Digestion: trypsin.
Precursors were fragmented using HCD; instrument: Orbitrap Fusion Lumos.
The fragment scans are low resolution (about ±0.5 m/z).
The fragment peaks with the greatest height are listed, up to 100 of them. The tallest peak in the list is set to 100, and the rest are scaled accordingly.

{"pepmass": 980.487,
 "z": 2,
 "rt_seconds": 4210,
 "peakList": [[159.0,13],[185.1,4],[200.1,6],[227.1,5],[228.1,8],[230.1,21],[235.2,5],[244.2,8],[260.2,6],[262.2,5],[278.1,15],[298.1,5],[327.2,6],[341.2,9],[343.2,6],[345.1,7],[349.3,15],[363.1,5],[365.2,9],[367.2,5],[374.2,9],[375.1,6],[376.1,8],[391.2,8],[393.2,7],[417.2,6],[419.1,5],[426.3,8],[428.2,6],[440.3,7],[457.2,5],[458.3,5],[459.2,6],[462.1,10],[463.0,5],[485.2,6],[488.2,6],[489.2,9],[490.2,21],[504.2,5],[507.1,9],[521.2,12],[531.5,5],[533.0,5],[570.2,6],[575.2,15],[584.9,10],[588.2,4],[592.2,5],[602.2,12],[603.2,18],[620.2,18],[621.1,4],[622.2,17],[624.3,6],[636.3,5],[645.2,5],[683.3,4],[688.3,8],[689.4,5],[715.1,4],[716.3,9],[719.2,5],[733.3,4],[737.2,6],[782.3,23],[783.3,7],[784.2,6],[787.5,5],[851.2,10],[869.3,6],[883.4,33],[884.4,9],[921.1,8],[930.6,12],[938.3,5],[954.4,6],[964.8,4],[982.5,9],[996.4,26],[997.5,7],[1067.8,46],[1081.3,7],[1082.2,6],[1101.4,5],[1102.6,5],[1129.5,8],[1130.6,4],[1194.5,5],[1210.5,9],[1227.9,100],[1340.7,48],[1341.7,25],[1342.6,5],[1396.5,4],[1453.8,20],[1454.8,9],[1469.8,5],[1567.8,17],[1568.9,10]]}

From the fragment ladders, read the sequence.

The neutral mass calculated from the precursor m/z 980.487 and charge 2+ is 1958.959 Da.

Reading the y ions from the C-terminus, with water plus a proton (19.018) as the start:
y2 260.2: +241.2 = maybe K/Q + L/I; order not shown
y3 374.2: +114.0 = N
y4 521.2: +147.0 = F
y5 622.2: +101.0 = T
y6 782.3: +160.1 = C(+57.02)
y7 883.4: +101.1 = T
y8 996.4: +113.0 = L/I
y9 1067.8: +71.4 = A
y10 1227.9: +160.1 = C(+57.02)
y11 1340.7: +112.8 = L/I
y12 1453.8: +113.1 = L/I
y13 1567.8: +114.0 = N
Spacing between the final y ion and MH+: 392.2 = an unresolved gap

b series, N-terminal residue first, counted from a proton (1.007):
b2 159.0: +158.0 = maybe A + S, or G + T; order not shown
b3 230.1: +71.1 = A
b4 393.2: +163.1 = Y
b5 507.1: +113.9 = N
b6 620.2: +113.1 = L/I
b7 733.3: +113.1 = L/I

From these steps alone: <gap 158.0>AYNLLC[Carbamidomethyl]ALTC[Carbamidomethyl]TFN<gap 241.2>. Mass does not tell L from I, so L stands for either.

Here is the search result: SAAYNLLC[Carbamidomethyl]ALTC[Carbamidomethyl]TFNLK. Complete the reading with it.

Gap 158.0 -> SA (158.069)
Gap 241.2 -> LK (241.179)
Total: 1958.959 Da calculated, 1958.959 Da from the precursor.

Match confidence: 99%
Peak identities: b2 159.0; b3 230.1; y2 260.2; a4 365.2; y3 374.2; b4 393.2; b5-H2O 489.2; b5-NH3 490.2; y4-NH3 504.2; b5 507.1; y4 521.2; a6 592.2; b6-H2O 602.2; b6-NH3 603.2; b6 620.2; b6 isotope 621.1; y5 622.2; b7-NH3 716.3; b7 733.3; y6 782.3; y6 isotope 783.3; y7 883.4; y7 isotope 884.4; y8 996.4; y8 isotope 997.5; y9 1067.8; y10-NH3 1210.5; y10 1227.9; y11 1340.7; y11 isotope 1341.7; y12 1453.8; y12 isotope 1454.8; y13 1567.8; y13 isotope 1568.9